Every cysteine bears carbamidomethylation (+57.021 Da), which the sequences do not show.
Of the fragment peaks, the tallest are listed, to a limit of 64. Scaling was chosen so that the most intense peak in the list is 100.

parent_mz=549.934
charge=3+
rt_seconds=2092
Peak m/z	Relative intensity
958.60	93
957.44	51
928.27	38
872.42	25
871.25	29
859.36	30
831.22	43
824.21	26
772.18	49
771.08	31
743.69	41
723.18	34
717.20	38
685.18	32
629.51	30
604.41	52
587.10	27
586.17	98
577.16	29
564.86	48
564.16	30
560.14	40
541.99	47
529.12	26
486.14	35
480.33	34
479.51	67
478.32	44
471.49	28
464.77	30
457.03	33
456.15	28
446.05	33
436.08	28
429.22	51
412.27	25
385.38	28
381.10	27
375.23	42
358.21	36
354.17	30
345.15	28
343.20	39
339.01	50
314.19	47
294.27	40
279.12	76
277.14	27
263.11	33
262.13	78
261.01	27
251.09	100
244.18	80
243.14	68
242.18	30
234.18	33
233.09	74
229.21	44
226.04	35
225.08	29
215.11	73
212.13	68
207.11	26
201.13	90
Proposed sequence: YDLEAVSVGHVTDDK [99%]
Mods: none | Molecular formula: C71H110N18O27 | Share of listed intensity explained: 24% | Bond coverage: 7 of 14 | Species: Bacillus subtilis | Precursor neutral mass: 1646.780 Da
Fragment matches:
a2	251.09
y2	262.13
b2	279.12
y8²⁺	436.08
y4	478.32
y9²⁺	479.51
y10²⁺	529.12
y11²⁺ or a5	564.16
y5	577.16
b11²⁺	586.17
b8-H2O	859.36
y9	957.44

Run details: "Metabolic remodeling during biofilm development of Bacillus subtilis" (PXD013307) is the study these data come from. Species of origin: Bacillus subtilis subsp. subtilis NCIB 3610 = ATCC 6051 = DSM 10. The sample: strain: NCIB 3610; material: pellicle biofilm cells; time: 32 h. Digest: trypsin. The peptide ions were fragmented by HCD. Fragment tolerance: 0.5 m/z.